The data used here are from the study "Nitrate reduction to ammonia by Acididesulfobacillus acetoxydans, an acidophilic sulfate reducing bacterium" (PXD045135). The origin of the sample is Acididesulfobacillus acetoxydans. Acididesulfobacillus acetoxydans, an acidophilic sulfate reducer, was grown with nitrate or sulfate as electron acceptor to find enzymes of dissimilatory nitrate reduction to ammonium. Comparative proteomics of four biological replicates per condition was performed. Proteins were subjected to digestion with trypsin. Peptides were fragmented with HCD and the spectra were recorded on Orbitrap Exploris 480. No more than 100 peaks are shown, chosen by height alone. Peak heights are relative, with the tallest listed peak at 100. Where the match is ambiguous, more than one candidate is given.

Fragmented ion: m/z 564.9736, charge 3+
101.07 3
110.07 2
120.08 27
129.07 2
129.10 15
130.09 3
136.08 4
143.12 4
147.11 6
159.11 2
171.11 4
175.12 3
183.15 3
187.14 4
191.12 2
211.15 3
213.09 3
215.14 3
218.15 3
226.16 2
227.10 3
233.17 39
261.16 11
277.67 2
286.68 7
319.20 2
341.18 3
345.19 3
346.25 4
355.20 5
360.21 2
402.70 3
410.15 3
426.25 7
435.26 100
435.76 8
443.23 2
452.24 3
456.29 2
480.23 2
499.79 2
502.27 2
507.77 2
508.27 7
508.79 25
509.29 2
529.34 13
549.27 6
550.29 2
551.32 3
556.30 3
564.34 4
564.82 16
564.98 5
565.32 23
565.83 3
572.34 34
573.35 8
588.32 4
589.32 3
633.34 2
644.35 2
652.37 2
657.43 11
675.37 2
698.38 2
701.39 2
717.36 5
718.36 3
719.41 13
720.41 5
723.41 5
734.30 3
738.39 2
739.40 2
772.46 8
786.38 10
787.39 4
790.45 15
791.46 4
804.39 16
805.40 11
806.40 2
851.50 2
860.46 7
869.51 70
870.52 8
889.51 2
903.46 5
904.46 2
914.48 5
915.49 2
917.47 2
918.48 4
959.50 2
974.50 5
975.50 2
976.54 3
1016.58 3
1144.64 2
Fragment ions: [(101.07, "a2"), (120.08, "imm F"), (129.07, "b2"), (129.10, "y1-H2O"), (130.09, "y1-NH3"), (136.08, "imm Y"), (147.11, "y1"), (218.15, "y2"), (277.67, "y5-H2O^2"), (286.68, "y5^2"), (346.25, "y3"), (360.21, "y6^2"), (402.70, "b8^2"), (443.23, "b9-H2O^2"), (452.24, "b9^2"), (502.27, "int FPEK"), (549.27, "b5"), (572.34, "y5"), (573.35, "y5+i"), (701.39, "y13^2"), (717.36, "b7"), (718.36, "b7+i"), (719.41, "y6"), (720.41, "y6+i"), (738.39, "b14^2"), (786.38, "b8-H2O"), (787.39, "b8-H2O+i"), (790.45, "y7"), (791.46, "y7+i"), (804.39, "b8"), (805.40, "b8+i"), (806.40, "b8+2i"), (889.51, "y8"), (903.46, "b9"), (904.46, "b9+i"), (974.50, "b10"), (975.50, "b10+i"), (976.54, "y9"), (1144.64, "y11")]
Match: GAYKEPASVAFPEKAK
Reliability: near certain, 99%
Other possibilities: none
Modifications: none
Formula: C78H121N19O23
Theoretical neutral mass: 1691.8883 Da
Matched intensity: 34%
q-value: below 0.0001
From protein: proline dehydrogenase (DEACI_1913, A0A8S0W7X8)
Species: Acididesulfobacillus acetoxydans
Precursor neutral mass: 1691.899 Da